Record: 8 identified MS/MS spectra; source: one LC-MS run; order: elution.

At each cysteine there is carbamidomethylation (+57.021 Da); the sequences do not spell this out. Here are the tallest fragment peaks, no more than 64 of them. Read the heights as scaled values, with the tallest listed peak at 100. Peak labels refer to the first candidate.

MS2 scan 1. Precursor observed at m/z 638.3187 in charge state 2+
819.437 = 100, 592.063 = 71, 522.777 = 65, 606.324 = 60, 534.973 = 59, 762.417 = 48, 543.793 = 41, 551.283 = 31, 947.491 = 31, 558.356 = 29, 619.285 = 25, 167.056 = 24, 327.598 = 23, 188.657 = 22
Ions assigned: y11++ at 522.777 | y12++ at 551.283 | y6 at 606.324 | y8 at 762.417 | y9 at 819.437 | y10 at 947.491
Putative peptide: SSGPQGGVGTVSSR - highly likely, 90%
Monoisotopic mass: 1274.6215 Da; Matched intensity: 53%

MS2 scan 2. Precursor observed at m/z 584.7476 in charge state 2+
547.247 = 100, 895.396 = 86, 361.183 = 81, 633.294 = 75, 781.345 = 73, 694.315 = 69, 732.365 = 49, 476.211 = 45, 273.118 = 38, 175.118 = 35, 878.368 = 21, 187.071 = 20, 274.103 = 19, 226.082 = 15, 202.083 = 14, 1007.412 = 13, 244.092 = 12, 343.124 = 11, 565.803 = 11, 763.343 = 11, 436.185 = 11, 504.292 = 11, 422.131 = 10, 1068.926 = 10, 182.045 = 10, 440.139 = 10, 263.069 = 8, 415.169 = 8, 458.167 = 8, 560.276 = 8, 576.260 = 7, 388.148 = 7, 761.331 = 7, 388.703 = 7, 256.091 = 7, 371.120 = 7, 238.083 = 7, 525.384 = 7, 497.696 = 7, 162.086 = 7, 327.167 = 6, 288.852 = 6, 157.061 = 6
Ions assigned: y1 at 175.118 | internal GE at 187.071 | internal NS at 202.083 | internal EN-H2O at 226.082 | internal EN at 244.092 | b3-H2O at 256.091 | b3 at 274.103 | y3 at 361.183 | b4-NH3 at 371.120 | b4 at 388.148 | y4 at 476.211 | y5 at 547.247 | y6 at 694.315 | y7-H2O at 763.343 | y7 at 781.345 | y8-NH3 at 878.368 | y8 at 895.396 | y9-NH3 at 1007.412
Putative peptide: SGENSFADGER - almost certain, 99%
Monoisotopic mass: 1167.4792 Da; Matched intensity: 65%

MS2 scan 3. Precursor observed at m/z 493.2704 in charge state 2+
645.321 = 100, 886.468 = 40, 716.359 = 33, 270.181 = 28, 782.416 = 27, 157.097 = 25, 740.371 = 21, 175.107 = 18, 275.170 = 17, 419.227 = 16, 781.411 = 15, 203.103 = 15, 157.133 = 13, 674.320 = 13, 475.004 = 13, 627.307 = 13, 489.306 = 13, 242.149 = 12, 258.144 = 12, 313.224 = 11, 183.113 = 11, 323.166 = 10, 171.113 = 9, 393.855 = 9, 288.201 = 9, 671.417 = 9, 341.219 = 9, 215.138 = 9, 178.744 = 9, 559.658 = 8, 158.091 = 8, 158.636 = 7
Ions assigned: b2 at 157.097 | internal GL at 171.113 | internal GLA at 242.149 | y2-NH3 at 258.144 | b3 at 270.181 | y2 at 275.170 | a4 at 313.224 | y6++ at 323.166 | b4 at 341.219 | y4 at 419.227 | y6-H2O at 627.307 | y6 at 645.321 | y7 at 716.359 | y9 at 886.468
Putative peptide: VGLAPEGSQK - almost certain, 99%
Monoisotopic mass: 984.5240 Da; Matched intensity: 60%

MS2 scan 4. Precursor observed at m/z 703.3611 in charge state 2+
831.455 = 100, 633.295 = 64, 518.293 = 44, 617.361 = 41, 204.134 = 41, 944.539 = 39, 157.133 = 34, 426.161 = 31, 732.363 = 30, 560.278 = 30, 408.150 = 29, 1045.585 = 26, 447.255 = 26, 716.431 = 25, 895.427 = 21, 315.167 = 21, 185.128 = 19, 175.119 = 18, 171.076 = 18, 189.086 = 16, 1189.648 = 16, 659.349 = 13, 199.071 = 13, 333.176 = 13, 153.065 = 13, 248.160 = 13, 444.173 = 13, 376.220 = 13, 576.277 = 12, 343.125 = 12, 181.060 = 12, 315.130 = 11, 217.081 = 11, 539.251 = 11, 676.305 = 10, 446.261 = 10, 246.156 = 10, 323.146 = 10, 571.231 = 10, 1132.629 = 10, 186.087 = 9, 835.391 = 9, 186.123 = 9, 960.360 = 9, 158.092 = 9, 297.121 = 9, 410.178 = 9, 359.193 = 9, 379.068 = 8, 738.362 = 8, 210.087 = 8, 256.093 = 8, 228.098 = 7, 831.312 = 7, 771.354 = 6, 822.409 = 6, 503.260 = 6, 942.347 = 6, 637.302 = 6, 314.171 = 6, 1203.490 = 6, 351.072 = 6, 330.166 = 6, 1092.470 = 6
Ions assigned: a2 at 189.086 | b2-H2O at 199.071 | b2 at 217.081 | y2 at 248.160 | b3-H2O at 256.093 | internal DVV at 314.171 | internal TID at 330.166 | b4-H2O at 343.125 | y3-NH3 at 359.193 | y3 at 376.220 | b5-H2O at 444.173 | y4 at 447.255 | y5 at 518.293 | y6 at 617.361 | y7 at 716.431 | b8-H2O at 771.354 | y8 at 831.455 | y9 at 944.539 | y10 at 1045.585 | y11 at 1132.629 | y12 at 1189.648
Putative peptide: ESGSTIDVVAAQTK - almost certain, 99%
Monoisotopic mass: 1404.7096 Da; Matched intensity: 41%

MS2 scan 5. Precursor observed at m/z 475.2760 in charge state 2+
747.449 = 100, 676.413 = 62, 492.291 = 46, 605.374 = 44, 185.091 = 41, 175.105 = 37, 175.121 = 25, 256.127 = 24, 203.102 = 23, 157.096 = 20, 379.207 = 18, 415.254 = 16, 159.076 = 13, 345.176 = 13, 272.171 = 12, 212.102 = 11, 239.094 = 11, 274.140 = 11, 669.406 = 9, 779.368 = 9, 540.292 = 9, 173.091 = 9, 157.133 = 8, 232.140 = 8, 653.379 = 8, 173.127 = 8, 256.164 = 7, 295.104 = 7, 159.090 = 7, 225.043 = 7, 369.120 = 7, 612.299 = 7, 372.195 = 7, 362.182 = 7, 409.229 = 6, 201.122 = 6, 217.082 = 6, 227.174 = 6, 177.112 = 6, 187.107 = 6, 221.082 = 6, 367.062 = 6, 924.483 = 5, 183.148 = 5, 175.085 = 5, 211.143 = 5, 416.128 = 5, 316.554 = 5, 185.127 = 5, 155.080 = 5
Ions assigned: internal TA-H2O at 155.080 | internal AI-CO at 157.133 | internal TA at 173.091 | a2 at 175.105 | y1 at 175.121 | b2-H2O at 185.091 | internal AI at 185.127 | b2 at 203.102 | internal II at 227.174 | y2 at 232.140 | b3-H2O at 256.127 | internal AAI at 256.164 | b3 at 274.140 | b4 at 345.176 | y3-NH3 at 362.182 | y3 at 379.207 | y4 at 492.291 | y5 at 605.374 | y6 at 676.413 | y7 at 747.449
Putative peptide: TTAAIIFGR - almost certain, 99%
Monoisotopic mass: 948.5393 Da; Matched intensity: 67%

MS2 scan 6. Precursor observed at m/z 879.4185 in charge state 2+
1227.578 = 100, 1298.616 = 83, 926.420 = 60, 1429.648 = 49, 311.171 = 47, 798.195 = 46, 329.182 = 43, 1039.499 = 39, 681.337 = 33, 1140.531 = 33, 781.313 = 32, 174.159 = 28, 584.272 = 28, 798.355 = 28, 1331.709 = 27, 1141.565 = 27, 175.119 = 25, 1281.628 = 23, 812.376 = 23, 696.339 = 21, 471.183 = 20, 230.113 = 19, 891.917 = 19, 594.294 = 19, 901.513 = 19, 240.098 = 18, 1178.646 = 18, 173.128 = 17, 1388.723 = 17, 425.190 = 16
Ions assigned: a2 at 173.128 | y1 at 175.119 | internal TQ at 230.113 | b3-H2O at 311.171 | b3 at 329.182 | y5 at 594.294 | y6 at 681.337 | y7 at 812.376 | y8 at 926.420 | y9 at 1039.499 | y10 at 1140.531 | y11 at 1227.578 | y12 at 1298.616 | y13 at 1429.648
Putative peptide: VTQMASTLNMSSFANR - almost certain, 99%
Monoisotopic mass: 1756.8236 Da; Matched intensity: 60%

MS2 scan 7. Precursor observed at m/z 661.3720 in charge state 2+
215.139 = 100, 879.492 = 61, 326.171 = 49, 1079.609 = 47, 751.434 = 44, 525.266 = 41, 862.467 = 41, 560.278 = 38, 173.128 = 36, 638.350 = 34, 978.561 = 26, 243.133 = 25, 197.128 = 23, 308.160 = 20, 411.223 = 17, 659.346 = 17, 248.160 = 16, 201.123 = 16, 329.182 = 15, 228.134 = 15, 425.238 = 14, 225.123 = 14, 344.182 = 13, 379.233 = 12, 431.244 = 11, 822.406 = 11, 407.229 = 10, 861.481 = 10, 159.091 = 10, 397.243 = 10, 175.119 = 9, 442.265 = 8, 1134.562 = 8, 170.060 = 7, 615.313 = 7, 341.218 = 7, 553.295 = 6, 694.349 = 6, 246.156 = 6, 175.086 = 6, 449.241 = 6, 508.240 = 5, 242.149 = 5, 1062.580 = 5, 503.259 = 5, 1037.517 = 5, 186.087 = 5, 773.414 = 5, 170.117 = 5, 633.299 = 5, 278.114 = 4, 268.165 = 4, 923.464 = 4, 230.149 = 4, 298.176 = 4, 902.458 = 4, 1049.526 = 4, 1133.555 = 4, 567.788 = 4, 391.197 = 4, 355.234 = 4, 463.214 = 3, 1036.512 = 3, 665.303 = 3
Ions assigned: internal TV-CO at 173.128 | internal TV at 201.123 | a2 at 215.139 | b2-H2O at 225.123 | internal VQ at 228.134 | y2-H2O at 230.149 | internal QL at 242.149 | b2 at 243.133 | y2 at 248.160 | internal NY at 278.114 | b3-H2O at 326.171 | internal TVQ at 329.182 | internal VQL at 341.218 | b3 at 344.182 | internal QLI at 355.234 | internal INY at 391.197 | y3 at 411.223 | b4-H2O at 425.238 | y7-H2O++ at 431.244 | internal ITVQ at 442.265 | y4-NH3 at 508.240 | y4 at 525.266 | b5-H2O at 553.295 | y5 at 638.350 | y6 at 751.434 | y7-H2O at 861.481 | y7-NH3 at 862.467 | y7 at 879.492 | y8 at 978.561 | y9-NH3 at 1062.580 | y9 at 1079.609
Putative peptide: EITVQLINYTK - almost certain, 99%
Monoisotopic mass: 1320.7289 Da; Matched intensity: 72%

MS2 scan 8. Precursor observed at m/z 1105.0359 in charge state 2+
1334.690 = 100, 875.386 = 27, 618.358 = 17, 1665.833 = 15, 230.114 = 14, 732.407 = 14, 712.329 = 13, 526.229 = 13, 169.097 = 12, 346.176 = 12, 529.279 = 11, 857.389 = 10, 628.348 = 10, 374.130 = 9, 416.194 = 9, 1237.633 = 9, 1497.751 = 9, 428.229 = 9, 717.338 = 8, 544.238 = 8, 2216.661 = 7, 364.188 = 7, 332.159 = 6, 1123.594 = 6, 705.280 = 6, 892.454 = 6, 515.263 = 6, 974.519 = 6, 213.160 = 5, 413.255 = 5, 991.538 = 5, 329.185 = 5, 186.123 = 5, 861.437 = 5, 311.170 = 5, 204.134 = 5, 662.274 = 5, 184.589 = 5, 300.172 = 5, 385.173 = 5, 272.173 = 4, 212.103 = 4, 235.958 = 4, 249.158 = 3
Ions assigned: internal PA at 169.097 | y2-H2O at 186.123 | y2 at 204.134 | internal NP at 212.103 | internal PAY at 332.159 | b7-H2O at 526.229 | b7 at 544.238 | y6 at 618.358 | b9 at 712.329 | y7 at 732.407 | b10-H2O at 857.389 | b10 at 875.386 | y10 at 1123.594 | y12 at 1237.633 | y13 at 1334.690 | y14 at 1497.751 | y16 at 1665.833
Putative peptide: GLGGSGDPAYPGGPFFNPLGFGK - highly likely, 90%
Monoisotopic mass: 2208.0640 Da; Matched intensity: 60%

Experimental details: The sample material stems from Nicotiana benthamiana. Proteolysis was carried out with trypsin. Instrument: Q Exactive, HCD.